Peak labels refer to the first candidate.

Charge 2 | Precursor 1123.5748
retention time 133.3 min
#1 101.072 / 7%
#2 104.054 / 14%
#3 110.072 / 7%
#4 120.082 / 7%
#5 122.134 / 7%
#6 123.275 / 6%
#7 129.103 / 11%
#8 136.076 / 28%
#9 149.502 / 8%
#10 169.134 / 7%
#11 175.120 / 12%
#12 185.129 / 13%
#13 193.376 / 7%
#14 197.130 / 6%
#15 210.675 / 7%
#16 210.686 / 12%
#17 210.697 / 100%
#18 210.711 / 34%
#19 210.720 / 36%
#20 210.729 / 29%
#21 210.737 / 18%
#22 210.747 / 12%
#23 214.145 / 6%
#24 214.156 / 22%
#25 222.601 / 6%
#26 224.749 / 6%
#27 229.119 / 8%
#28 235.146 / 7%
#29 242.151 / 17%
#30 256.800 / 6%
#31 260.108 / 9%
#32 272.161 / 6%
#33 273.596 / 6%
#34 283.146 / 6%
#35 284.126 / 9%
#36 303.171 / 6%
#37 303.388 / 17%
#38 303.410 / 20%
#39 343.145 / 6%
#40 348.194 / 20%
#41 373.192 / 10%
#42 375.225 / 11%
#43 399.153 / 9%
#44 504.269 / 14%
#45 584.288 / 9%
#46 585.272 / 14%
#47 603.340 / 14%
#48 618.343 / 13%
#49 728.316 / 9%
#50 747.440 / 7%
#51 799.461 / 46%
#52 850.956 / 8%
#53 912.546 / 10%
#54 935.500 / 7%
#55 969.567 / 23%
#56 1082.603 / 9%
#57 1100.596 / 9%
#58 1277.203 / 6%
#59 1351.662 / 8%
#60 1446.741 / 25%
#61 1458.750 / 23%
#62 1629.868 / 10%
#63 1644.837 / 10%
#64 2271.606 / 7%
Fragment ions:
| m/z | ion |
|---|---|
| 375.225 | y3 |
| 504.269 | y4 |
| 603.340 | y5 |
| 799.461 | y7 |
| 912.546 | y8 |
| 969.567 | y9 |
| 1458.750 | y13 |
| 1644.837 | y14 |
| 242.151 | b2 |
| 373.192 | b3 |
| 129.103 | y1-H2O |
| 1082.603 | y10-H2O |
| 584.288 | b5-H2O |
| 585.272 | b5-NH3 |
| 101.072 | a1 |
| 214.156 | a2 |
| 104.054 | M immonium |
ID: QIMQTWTEQMGLPVVEVEK
ID confidence: almost certain
Modified residues: none | Formula: C99H160N24O31S2 | Theoretical neutral mass: 2245.1123 Da | Precursor error: +10.1 ppm | Share of listed intensity explained: 30% | Backbone bonds with an ion: 10 of 18 | Order not shown by the fragments: Q1-I2, Q4-T5, T7-M10, P13-V14, V17-K19

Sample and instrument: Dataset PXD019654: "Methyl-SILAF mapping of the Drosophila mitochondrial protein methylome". Origin (species): Drosophila melanogaster. For digestion, trypsin was used. Fragmentation technique: HCD.